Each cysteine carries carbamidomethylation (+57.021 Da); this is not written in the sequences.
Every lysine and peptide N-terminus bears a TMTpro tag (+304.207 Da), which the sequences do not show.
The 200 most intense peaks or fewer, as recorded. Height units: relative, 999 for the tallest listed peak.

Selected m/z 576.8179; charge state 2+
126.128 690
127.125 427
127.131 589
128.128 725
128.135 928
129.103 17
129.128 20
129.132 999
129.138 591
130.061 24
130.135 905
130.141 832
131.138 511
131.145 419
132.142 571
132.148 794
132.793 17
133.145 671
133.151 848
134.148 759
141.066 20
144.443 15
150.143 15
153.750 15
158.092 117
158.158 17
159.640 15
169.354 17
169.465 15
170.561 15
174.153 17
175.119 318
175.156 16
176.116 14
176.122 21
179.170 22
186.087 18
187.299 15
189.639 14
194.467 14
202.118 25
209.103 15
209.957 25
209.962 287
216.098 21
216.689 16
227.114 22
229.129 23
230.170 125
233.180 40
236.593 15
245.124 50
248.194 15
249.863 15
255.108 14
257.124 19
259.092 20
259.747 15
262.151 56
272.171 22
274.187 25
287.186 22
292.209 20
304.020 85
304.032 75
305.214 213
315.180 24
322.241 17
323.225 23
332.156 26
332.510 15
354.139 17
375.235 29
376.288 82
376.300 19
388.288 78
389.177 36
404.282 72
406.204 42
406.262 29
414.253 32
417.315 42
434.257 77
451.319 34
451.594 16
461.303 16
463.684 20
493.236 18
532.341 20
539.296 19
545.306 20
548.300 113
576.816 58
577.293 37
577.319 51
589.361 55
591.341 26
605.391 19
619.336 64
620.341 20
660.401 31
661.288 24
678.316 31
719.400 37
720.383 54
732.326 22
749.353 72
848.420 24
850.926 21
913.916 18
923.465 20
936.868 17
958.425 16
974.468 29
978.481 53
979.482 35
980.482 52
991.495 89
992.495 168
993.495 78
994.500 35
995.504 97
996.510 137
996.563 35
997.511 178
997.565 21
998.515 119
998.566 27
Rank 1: VAGGASGSSR
Match confidence: very high, 99%
Mods: only the fixed ones; Error: -0.6 ppm; Neutral mass: 1151.621 Da
Peaks accounted for: 126.128 is reporter ion, 127.125 is reporter ion, 127.131 is reporter ion, 128.128 is reporter ion, 128.135 is reporter ion, 129.128 is reporter ion, 129.132 is reporter ion, 129.138 is reporter ion, 130.135 is reporter ion, 130.141 is reporter ion, 131.138 is reporter ion, 131.145 is reporter ion, 132.142 is reporter ion, 132.148 is reporter ion, 133.145 is reporter ion, 133.151 is reporter ion, 134.148 is reporter ion, 158.092 is y1-NH3, 175.119 is y1, 176.122 is y1 isotope, 186.087 is internal AGG, 216.098 is internal GAS, 245.124 is y2-NH3, 257.124 is internal AGGA, 262.151 is y2, 305.214 is cleaved tag, 332.156 is y3-NH3, 376.288 is a1, 389.177 is y4-NH3, 404.282 is b1, 406.204 is y4, 493.236 is y5, 532.341 is b3, 576.816 is precursor++, 577.319 is precursor++ isotope, 589.361 is b4, 660.401 is b5, 661.288 is y8-NH3, 678.316 is y8, 732.326 is y9-NH3, 749.353 is y9

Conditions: Organism(s): Rattus norvegicus. Experimental condition: strain: Wistar (RjHan:WI), male; material: liver; fraction: 2. Digestion protease: trypsin. Instrument: Q Exactive HF, HCD.